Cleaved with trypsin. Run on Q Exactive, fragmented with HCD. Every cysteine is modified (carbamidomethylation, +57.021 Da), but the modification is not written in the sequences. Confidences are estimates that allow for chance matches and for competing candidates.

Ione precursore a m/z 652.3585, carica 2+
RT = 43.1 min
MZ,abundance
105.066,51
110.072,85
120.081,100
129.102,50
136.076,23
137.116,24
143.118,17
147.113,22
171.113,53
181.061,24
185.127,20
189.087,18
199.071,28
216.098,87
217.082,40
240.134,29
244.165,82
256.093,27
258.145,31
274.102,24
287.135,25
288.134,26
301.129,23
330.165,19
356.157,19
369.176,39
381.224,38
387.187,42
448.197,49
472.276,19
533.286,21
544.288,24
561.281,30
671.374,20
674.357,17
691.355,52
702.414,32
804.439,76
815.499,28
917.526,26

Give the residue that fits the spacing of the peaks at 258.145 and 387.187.
The peaks are 129.042 apart, matching glutamate (E) with residue mass 129.043.

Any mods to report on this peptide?
No.

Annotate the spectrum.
{"147.113": "y1 +K", "244.165": "y2 +P", "381.224": "y3 +H", "544.288": "y4 +Y", "691.355": "y5 +F", "804.439": "y6 +L", "917.526": "y7 +I", "171.113": "b2 +LG", "258.145": "b3 +S", "387.187": "b4 +E", "129.102": "y1-H2O", "240.134": "b3-H2O", "369.176": "b4-H2O", "143.118": "a2", "189.087": "int. SE-CO", "199.071": "int. SE-H2O", "217.082": "int. SE", "256.093": "int. GSE-H2O", "274.102": "int. GSE", "301.129": "int. YH", "330.165": "int. SEI", "448.197": "int. FYH", "561.281": "int. LFYH", "110.072": "immonium H", "120.081": "immonium F", "136.076": "immonium Y"}

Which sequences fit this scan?
* LGSEILFYHPK, 99%